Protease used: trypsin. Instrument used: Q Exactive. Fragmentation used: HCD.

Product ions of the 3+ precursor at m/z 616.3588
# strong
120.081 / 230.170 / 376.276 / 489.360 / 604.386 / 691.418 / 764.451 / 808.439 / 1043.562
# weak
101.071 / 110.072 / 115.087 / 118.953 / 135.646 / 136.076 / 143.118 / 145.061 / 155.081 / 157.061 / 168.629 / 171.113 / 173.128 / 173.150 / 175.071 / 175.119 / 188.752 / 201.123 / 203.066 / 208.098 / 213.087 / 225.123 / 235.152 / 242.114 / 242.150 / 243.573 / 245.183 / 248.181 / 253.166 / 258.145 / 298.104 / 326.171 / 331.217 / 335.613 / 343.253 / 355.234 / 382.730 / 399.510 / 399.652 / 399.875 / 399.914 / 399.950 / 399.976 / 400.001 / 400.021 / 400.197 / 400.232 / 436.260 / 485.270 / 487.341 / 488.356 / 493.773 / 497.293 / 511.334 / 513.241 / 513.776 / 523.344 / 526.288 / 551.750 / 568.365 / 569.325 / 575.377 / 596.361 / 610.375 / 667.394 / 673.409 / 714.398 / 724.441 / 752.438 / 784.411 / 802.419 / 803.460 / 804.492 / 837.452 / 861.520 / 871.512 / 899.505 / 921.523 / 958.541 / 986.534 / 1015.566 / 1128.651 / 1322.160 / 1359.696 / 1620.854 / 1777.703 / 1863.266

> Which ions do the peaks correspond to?
101.071 imm Q | 120.081 imm F | 143.118 int. GL-CO | 145.061 int. GS | 155.081 int. PG | 171.113 int. GL | 173.128 int. LS-CO | 175.071 int. SD-CO | 201.123 int. LS | 203.066 int. SD | 225.123 b2-NH3 | 230.170 intact tag | 242.114 int. PGS | 242.150 b2 | 245.183 y2 2+ | 258.145 int. SGL | 355.234 b3 | 376.276 y1 | 489.360 y2 | 493.773 b9 2+ | 511.334 b4 | 513.776 b10-NH3 2+ | 604.386 y3 | 673.409 y4-H2O | 691.418 y4 | 724.441 a7 | 752.438 b7 | 803.460 y13 2+ | 804.492 y5 | 861.520 y6 | 871.512 a8 | 899.505 b8 | 958.541 a9 | 986.534 b9 | 1015.566 a10 | 1043.562 b10

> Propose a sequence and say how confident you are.
LQIRPGSFSGLSDLK[TMT6plex]
Match confidence: 0.99

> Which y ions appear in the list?
y1, y2, y3, y4, y5, y6 and y13.